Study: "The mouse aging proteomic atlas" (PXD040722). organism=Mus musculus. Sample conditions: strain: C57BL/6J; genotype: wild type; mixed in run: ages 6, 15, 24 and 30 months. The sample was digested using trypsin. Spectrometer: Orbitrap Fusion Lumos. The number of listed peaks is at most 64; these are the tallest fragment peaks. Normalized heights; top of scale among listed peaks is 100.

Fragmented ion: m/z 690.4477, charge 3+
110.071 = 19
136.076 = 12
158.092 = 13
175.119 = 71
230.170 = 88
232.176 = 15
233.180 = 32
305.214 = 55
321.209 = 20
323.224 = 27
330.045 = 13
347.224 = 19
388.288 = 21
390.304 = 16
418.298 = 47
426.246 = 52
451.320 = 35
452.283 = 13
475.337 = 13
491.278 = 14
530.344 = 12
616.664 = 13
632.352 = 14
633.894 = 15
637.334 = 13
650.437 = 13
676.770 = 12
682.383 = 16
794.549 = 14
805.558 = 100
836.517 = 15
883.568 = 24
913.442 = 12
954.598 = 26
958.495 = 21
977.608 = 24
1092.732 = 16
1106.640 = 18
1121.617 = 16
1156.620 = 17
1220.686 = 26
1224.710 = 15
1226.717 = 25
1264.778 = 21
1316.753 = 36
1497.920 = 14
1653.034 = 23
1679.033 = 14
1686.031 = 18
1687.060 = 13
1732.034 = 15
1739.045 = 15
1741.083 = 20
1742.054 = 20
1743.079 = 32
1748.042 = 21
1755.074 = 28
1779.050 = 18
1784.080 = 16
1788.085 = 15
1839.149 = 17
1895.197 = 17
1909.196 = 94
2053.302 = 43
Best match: (+304.21)-LIK(+304.21)EGDVVK(+304.21)R 95%
Modifications: a TMTpro tag on the N-terminus, a TMTpro tag on K3 and a TMTpro tag on K9
Chemical formula: C75[13C]21H168N18[15N]6O24
Cleavages seen: 5 of 9
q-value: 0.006
Species: Mus musculus
Observed mass: 2068.321 Da
Residues the ladder does not order: I2-K3, G5-D6, V7-K9
Annotation: 805.558 (y4), 175.119 (y1), 305.214 (tag ion), 418.298 (b1), 977.608 (y6), 1264.778 (b6), 1106.640 (y7), 1895.197 (b9), 390.304 (a1), 1092.732 (b4), 452.283 (y5-NH3 2+), 158.092 (y1-NH3)